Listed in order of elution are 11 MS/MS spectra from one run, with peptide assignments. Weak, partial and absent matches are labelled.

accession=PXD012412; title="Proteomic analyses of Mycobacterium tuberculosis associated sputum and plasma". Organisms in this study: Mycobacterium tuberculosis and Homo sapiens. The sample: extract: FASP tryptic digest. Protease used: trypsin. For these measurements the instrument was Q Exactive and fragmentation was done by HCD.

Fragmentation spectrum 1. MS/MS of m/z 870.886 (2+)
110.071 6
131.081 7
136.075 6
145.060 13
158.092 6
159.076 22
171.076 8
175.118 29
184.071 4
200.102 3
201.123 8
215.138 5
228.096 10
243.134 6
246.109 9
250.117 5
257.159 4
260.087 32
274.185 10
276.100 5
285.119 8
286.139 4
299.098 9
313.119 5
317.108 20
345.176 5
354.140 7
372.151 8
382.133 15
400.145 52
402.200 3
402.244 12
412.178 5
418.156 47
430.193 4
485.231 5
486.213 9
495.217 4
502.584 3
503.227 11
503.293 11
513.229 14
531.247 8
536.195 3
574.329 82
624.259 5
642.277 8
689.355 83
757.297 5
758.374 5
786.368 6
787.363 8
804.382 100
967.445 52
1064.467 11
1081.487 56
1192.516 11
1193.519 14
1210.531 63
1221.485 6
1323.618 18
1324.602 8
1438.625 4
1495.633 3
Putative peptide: TGSGDIENYN[Deamidated]DATQVR
Match confidence: 99%
Mods: deamidation on N10 | Elemental formula: C70H109N21O31 | Calculated monoisotopic mass: 1739.7598 Da
Peak identities:
y(1)	175.118
y(2)	274.185
y(3)	402.244
y(4)	503.293
y(5)	574.329
y(6)	689.355
y(7)	804.382
y(8)	967.445
y(9)	1081.487
y(10)	1210.531
y(11)	1323.618
b(2)	159.076
b(3)	246.109
b(5)	418.156
y(1)-NH3	158.092
y(2)-NH3	257.159
y(7)-H2O	786.368
y(7)-NH3	787.363
y(9)-NH3	1064.467
y(10)-H2O	1192.516
b(3)-H2O	228.096
b(4)-H2O	285.119
b(5)-H2O	400.145
b(6)-H2O	513.229
b(7)-H2O	642.277
b(8)-NH3	757.297
a(2)	131.081
internal GS	145.060
internal IE-CO	215.138
internal IE	243.134
internal SGD	260.087
internal GDI	286.139
internal GSGD	317.108
Y immonium	136.075
y(10)-H2O M+1	1193.519

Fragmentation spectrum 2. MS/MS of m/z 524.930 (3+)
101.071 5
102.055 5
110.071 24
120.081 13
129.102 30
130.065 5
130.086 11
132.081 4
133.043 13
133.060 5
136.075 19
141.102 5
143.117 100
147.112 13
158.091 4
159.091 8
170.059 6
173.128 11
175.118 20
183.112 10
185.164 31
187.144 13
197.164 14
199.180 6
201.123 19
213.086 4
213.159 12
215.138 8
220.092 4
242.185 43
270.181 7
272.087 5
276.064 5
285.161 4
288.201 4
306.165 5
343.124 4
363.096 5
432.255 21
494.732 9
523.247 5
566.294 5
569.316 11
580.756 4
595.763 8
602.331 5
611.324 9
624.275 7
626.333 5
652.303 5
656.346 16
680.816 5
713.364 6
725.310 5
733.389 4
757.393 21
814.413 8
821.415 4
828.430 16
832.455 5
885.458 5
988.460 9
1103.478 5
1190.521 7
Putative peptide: [Carbamidomethyl]-LVLSDC[Carbamidomethyl]ATSHGSLR
Match confidence: 65%
Other candidates: LVLSD[Carbamidomethyl]C[Carbamidomethyl]ATSHGSLR (10%)
Same sequence; the site is what is uncertain.
Peak identities (best match):
y(1)	175.118
y(2)	288.201
y(4)	432.255
y(5)	569.316
y(5)++	285.161
y(6)	656.346
y(7)	757.393
y(8)	828.430
y(9)	988.460
y(9)++	494.732
y(10)	1103.478
y(11)	1190.521
y(11)++	595.763
y(12)++	652.303
b(2)	270.181
y(1)-NH3	158.091
a(1)	143.117
a(2)	242.185
internal LS-CO	173.128
internal LS-H2O	183.112
internal VL-CO	185.164
internal LS	201.123
internal VL	213.159
internal DC[Carbamidomethyl]	276.064
internal SDC[Carbamidomethyl]	363.096
H immonium	110.071
C(cam) immonium	133.043

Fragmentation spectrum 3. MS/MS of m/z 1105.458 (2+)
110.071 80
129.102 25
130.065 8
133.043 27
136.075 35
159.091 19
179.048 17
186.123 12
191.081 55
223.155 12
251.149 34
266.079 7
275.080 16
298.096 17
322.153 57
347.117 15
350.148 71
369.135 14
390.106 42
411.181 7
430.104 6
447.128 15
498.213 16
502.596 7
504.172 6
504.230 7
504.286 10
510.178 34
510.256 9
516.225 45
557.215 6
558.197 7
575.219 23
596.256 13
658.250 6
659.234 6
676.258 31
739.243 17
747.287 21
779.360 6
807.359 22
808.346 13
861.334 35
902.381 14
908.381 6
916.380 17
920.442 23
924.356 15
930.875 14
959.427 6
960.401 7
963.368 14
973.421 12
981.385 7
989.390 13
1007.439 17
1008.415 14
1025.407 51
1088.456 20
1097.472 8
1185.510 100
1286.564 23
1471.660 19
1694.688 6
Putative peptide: YWC[Carbamidomethyl]NDGKTPGAVNAC[Carbamidomethyl]HLSC[Carbamidomethyl]
Match confidence: 99%
Mods: carbamidomethylation on C3, carbamidomethylation on C15 and carbamidomethylation on C19 | Elemental formula: C92H136N28O30S3 | Calculated monoisotopic mass: 2208.9139 Da | Protein: Lysozyme C (LYZ, P61626) | Position in protein: 81-99
Peak identities:
y(1)	179.048
y(2)	266.079
y(4)	516.225
y(5)	676.258
y(6)	747.287
y(7)	861.334
y(8)	960.401
y(10)	1088.456
y(11)	1185.510
y(12)	1286.564
y(14)	1471.660
y(17)++	930.875
b(2)	350.148
b(3)	510.178
b(5)	739.243
b(7)	924.356
b(8)	1025.407
b(15)	1694.688
b(16)++	916.380
y(4)-H2O	498.213
y(5)-H2O	658.250
b(18)-H2O++	1007.439
a(2)	322.153
internal GK	186.123
internal HL-CO	223.155
internal HL	251.149
internal C[Carbamidomethyl]N	275.080
internal C[Carbamidomethyl]H	298.096
internal WC[Carbamidomethyl]	347.117
internal AC[Carbamidomethyl]H	369.135
internal C[Carbamidomethyl]ND	390.106
internal C[Carbamidomethyl]HL	411.181
internal C[Carbamidomethyl]NDG	447.128
H immonium	110.071
C(cam) immonium	133.043
Y immonium	136.075
W immonium	159.091

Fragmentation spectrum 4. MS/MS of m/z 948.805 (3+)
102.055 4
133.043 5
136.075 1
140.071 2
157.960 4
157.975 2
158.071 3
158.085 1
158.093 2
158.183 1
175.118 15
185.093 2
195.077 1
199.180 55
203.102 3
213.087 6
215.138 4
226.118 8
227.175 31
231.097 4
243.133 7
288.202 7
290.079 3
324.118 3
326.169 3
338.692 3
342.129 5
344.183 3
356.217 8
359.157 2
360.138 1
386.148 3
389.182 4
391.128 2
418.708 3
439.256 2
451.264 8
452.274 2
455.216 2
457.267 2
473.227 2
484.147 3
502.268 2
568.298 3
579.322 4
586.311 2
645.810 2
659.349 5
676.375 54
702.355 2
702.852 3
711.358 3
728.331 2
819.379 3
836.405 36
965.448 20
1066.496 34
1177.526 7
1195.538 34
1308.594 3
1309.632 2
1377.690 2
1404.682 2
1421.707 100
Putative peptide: unassigned

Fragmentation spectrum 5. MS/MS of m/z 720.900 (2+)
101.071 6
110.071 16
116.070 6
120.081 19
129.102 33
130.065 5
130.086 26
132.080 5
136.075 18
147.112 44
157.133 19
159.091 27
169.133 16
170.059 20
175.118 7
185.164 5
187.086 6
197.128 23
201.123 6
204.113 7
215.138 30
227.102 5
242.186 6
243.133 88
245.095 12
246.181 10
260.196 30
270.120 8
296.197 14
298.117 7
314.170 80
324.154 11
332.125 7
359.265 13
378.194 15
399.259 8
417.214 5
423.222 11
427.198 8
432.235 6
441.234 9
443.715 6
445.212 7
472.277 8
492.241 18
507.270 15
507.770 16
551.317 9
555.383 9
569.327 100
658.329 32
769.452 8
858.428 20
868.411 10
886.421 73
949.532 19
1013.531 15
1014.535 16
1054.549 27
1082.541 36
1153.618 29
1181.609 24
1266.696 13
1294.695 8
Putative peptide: RQFPEPMPVVLK
Match confidence: 99%
Mods: none | Elemental formula: C67H109N17O16S | Calculated monoisotopic mass: 1439.7959 Da | Protein: BPI fold-containing family B member 2 (BPIFB2, Q8N4F0) | Position in protein: 306-317
Peak identities:
y(1)	147.112
y(2)	260.196
y(3)	359.265
y(5)	555.383
b(3)	432.235
b(5)	658.329
b(6)++	378.194
b(7)	886.421
b(7)++	443.715
b(8)++	492.241
b(9)	1082.541
b(10)	1181.609
b(11)	1294.695
y(1)-H2O	129.102
y(1)-NH3	130.086
y(2)-H2O	242.186
y(11)-H2O	1266.696
b(7)-H2O	868.411
a(7)	858.428
a(9)	1054.549
a(10)	1153.618
internal PVV	296.197
internal PEP	324.154
Q immonium	101.071
F immonium	120.081

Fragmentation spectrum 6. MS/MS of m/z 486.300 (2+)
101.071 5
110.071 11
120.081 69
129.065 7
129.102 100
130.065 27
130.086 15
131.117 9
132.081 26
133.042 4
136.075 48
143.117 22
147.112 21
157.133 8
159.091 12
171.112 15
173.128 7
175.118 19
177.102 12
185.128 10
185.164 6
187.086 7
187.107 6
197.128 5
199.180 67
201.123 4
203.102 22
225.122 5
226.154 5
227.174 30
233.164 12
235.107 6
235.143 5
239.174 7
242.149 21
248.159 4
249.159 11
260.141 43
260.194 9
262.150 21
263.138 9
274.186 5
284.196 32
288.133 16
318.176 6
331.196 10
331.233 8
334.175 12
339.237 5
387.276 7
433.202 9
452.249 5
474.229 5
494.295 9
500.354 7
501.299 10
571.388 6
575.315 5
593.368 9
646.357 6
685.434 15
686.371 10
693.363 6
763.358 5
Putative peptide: LIVALMKPS
Match confidence: 65%
Peak identities:
y(2)	203.102
y(3)	331.196
y(5)	575.315
y(6)	646.357
b(2)	227.174
a(2)	199.180

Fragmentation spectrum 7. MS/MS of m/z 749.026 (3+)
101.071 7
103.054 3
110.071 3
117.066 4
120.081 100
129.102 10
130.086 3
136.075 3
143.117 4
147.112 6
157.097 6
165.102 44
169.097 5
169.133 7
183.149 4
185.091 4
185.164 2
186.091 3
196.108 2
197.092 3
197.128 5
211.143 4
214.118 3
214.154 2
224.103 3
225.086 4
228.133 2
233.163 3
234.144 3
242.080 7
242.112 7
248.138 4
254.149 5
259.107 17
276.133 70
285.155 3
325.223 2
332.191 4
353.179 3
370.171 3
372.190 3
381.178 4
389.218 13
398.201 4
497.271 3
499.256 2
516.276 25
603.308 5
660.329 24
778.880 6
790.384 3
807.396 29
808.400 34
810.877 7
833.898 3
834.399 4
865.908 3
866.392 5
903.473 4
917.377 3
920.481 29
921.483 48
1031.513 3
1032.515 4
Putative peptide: [Carbamidomethyl]-SPVGVQPILNEHTFC[Carbamidomethyl]AGM[Oxidation]SK
Match confidence: 40%
Peak identities:
y(1)	147.112
y(2)	234.144
y(3)	381.178
y(8)	917.377
y(14)++	810.877
b(2)	242.112
b(4)	398.201
b(5)	497.271
y(1)-H2O	129.102
y(1)-NH3	130.086
y(14)-CH4SO++	778.880
y(15)-NH3++	866.392
b(2)-H2O	224.103
a(1)	117.066
a(2)	214.118
internal PVG	254.149
internal GVQ	285.155
Q immonium	101.071
H immonium	110.071
F immonium	120.081

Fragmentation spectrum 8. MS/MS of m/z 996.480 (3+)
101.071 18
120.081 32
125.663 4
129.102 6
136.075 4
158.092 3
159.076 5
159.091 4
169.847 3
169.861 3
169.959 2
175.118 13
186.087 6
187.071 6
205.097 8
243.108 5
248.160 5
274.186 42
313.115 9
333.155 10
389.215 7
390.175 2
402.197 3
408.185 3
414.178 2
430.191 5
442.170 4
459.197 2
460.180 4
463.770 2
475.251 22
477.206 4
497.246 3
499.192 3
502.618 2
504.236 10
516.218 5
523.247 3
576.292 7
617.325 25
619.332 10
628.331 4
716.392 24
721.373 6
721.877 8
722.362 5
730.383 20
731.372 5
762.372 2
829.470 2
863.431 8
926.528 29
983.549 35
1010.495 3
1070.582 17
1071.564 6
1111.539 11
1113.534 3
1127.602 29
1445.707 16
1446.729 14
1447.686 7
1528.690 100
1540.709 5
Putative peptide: QLGC[Carbamidomethyl]GWATSAPGN[Deamidated]ARFGQGSGPIVLDDVR
Match confidence: 45%
Other candidates: Q[Deamidated]LGC[Carbamidomethyl]GWATSAPGNARFGQGSGPIVLDDVR (20%); QLGC[Carbamidomethyl]GWATSAPGNARFGQ[Deamidated]GSGPIVLDDVR (15%); QLGC[Carbamidomethyl]GWATSAPGNARFGQGSGPIVLDDVR isolated at M+1 (5%)
The extra dalton could be deamidation or an isotope peak.
Protein: Scavenger receptor cysteine-rich domain-containing protein DMBT1 (DMBT1, Q9UGM3)
Peak identities (best match):
y(1)	175.118
y(2)	274.186
y(3)	389.215
y(4)	504.236
y(5)	617.325
y(6)	716.392
y(7)	829.470
y(8)	926.528
y(8)++	463.770
y(9)	983.549
y(10)	1070.582
y(11)	1127.602
y(12)++	628.331
y(14)++	730.383
b(4)	459.197
b(5)	516.218
b(15)	1528.690
y(1)-NH3	158.092
y(12)-H2O++	619.332
y(14)-H2O++	721.373
y(14)-NH3++	721.877
b(4)-NH3	442.170
b(5)-NH3	499.192
a(1)	101.071
internal SA	159.076
internal GQ	186.087
internal N[Deamidated]A	187.071
internal FG	205.097
internal GQG	243.108
internal FGQ	333.155
internal FGQG	390.175
internal PGN[Deamidated]AR	497.246
F immonium	120.081
W immonium	159.091

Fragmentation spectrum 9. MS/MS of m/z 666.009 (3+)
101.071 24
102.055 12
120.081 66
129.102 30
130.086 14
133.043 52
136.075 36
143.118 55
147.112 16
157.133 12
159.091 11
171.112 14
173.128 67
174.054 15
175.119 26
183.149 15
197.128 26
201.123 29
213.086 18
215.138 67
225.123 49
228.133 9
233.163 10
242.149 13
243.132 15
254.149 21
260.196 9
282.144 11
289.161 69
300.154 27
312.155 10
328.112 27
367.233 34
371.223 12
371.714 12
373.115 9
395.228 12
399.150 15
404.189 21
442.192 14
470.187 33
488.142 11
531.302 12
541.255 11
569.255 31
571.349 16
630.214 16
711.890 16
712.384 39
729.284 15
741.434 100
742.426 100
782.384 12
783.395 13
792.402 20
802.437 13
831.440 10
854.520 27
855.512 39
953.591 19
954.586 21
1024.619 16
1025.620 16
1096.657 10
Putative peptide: ELGIC[Carbamidomethyl]PDDAAVIPIKN[Deamidated]NR
Match confidence: 90%
Other candidates: ELGIC[Carbamidomethyl]PDDAAVIPIKNN[Deamidated]R (5%)
Same sequence; the site is what is uncertain.
Mods: carbamidomethylation on C5 and deamidation on N16 | Elemental formula: C85H142N24O29S | Calculated monoisotopic mass: 1995.0095 Da | Protein: Prolactin-inducible protein (PIP, P12273) | Position in protein: 119-136
Peak identities (best match):
y(1)	175.119
y(2)	289.161
y(3)	404.189
y(6)	742.426
y(6)++	371.714
y(7)	855.512
y(8)	954.586
y(9)	1025.620
y(10)	1096.657
y(13)++	712.384
y(14)++	792.402
b(2)	243.132
b(3)	300.154
y(14)-H2O++	783.395
b(2)-H2O	225.123
b(3)-H2O	282.144
b(4)-H2O	395.228
a(1)	102.055
a(2)	215.138
internal AAV	242.149
internal PDD	328.112
internal PDDA	399.150
internal PDDAA	470.187
internal PDDAAV	569.255
C(cam) immonium	133.043

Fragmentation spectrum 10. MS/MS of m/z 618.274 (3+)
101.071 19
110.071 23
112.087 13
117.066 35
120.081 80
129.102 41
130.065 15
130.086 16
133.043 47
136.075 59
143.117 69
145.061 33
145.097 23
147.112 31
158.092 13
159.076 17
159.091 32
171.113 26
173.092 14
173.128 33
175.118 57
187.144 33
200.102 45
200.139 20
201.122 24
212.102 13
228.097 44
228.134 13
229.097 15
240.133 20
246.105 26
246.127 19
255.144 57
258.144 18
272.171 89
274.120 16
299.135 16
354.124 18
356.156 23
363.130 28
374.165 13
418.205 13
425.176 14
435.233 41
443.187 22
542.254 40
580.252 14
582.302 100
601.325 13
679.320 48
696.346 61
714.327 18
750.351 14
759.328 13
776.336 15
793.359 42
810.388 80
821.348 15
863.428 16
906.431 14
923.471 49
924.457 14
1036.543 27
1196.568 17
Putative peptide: VTDC[Carbamidomethyl]RDTGSSRAPNC[Carbamidomethyl]R isolated at M+1
Match confidence: 40%
Peak identities:
y(1)	175.118
b(2)	201.122
b(6)++	374.165
b(14)++	759.328
y(1)-NH3	158.092
b(14)-H2O++	750.351
a(2)	173.128
R-NH3 immonium	112.087
C(cam) immonium	133.043

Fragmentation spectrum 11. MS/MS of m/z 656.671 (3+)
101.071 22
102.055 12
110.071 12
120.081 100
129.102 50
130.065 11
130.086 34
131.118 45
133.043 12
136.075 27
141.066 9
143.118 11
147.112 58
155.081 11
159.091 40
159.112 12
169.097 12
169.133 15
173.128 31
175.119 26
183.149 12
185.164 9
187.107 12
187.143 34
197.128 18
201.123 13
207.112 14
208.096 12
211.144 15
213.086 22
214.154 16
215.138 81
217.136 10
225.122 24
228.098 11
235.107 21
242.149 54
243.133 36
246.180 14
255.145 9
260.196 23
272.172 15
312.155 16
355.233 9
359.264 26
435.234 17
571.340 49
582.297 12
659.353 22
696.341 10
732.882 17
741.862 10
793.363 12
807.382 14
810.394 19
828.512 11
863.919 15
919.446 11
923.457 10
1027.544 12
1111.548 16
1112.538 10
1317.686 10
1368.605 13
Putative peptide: IQLMNSGIGWFQPDVLK, carrying a sodium ion in place of a proton (+21.982 Da) at an undetermined site
Match confidence: 40%
Peak identities:
y(1)	147.112
y(2)	260.196
y(3)	359.264
y(9)	1111.548
y(13)++	741.862
y(14)++	807.382
b(2)	242.149
b(3)	355.233
y(1)-H2O	129.102
y(1)-NH3	130.086
y(16)-NH3++	919.446
b(2)-NH3	225.122
a(2)	214.154
Q immonium	101.071
F immonium	120.081
W immonium	159.091